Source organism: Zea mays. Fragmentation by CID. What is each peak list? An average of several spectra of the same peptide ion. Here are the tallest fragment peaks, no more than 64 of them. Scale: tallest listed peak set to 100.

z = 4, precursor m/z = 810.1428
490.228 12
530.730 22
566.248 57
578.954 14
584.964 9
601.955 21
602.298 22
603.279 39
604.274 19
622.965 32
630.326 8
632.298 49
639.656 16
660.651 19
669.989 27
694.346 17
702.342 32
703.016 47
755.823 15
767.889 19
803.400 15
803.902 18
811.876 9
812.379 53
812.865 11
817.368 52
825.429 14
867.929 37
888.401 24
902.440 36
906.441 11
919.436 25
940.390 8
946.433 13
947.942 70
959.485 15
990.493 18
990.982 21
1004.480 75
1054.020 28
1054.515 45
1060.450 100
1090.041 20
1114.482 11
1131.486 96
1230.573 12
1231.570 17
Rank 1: TPLHVAALHGWHDVAEC[Carbamidomethyl]LVAN[Deamidated]GADVNAQDR
Assignment confidence: 90%
Also possible: none
Mods: carbamidomethylation on C17 and deamidation on N21
Elemental formula: C139H213N43O45S
Intensity explained: 66%
Annotated peaks:
y10²⁺ 530.730
y11²⁺ 566.248
b16³⁺ 578.954
y5 603.279
y5+i 604.274
b17³⁺ 632.298
b18³⁺ 669.989
y6 702.342
b19³⁺ 703.016
b14²⁺ 767.889
b15²⁺ 803.400
b15²⁺+i 803.902
y7 817.368
b16²⁺ 867.929
y8 888.401
b17²⁺ 947.942
b18²⁺ 1004.480
b19²⁺ 1054.020
b19²⁺+i 1054.515
y10 1060.450
y11 1131.486